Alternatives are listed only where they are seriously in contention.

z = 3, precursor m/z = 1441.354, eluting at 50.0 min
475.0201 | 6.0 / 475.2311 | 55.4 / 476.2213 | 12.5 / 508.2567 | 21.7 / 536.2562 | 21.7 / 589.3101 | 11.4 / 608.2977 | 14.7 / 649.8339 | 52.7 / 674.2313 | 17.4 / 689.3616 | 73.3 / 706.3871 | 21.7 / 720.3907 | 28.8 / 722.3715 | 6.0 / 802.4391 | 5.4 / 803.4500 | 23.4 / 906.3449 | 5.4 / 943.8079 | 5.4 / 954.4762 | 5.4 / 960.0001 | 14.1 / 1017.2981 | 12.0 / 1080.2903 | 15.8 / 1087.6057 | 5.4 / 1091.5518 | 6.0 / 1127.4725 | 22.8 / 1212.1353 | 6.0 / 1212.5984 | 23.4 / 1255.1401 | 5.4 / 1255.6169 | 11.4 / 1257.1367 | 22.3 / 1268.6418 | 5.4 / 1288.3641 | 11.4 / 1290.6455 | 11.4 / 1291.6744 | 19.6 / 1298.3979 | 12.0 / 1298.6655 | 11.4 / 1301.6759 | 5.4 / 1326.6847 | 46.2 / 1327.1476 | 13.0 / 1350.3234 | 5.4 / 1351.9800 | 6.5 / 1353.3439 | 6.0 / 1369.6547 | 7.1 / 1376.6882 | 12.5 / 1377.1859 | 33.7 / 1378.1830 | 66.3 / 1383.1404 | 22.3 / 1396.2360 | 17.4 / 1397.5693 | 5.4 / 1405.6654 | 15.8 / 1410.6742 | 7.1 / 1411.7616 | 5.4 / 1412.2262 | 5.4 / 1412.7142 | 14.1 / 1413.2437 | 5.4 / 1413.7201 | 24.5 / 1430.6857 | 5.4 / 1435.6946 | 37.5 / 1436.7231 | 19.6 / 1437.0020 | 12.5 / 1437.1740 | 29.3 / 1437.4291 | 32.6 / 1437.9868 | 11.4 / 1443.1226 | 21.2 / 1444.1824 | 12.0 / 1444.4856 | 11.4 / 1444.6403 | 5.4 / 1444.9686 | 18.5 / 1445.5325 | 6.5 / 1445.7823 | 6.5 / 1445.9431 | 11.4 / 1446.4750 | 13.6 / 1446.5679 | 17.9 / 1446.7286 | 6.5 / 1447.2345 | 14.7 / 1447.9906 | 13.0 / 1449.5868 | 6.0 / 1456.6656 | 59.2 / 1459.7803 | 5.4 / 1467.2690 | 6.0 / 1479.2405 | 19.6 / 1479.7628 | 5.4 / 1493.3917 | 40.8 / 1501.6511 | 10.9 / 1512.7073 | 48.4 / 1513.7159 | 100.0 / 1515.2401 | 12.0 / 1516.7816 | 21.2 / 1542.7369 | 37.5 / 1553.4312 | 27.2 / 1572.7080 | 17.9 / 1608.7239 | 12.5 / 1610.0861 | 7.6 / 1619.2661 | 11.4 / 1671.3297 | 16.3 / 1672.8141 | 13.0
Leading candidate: LC[Carbamidomethyl]YVALDFEQEMATAASSSSLEKSYELPDGQVITIGNER [0.90]
Modified residues: carbamidomethylation on C2
Elemental formula: C186H293N47O67S2
Calculated monoisotopic mass: 4321.0406 Da
Explained intensity: 28%
Backbone bonds with an ion: 13 of 38
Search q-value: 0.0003
Neutral mass: 4321.040 Da
Labelled peaks: y4 475.2311, b4 536.2562, y12^2 649.8339, y6 689.3616, y13^2 706.3871, b6 720.3907, y7 802.4391, y17^2 960.0001, y23^2 1255.1401, y24^2 1290.6455, y12 1298.6655, y37^3 1350.3234, y26^2 1376.6882, y26^2 13C 1377.1859, b25-NH3^2 1383.1404, y13 1411.7616, y27^2 1412.2262, precursor-NH3^3 1435.6946, b27^2 1512.7073

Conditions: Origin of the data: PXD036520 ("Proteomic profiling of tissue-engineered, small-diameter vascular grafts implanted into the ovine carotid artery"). The sample originates from Ovis aries. The digesting enzyme was trypsin. MS instrument: timsTOF Pro.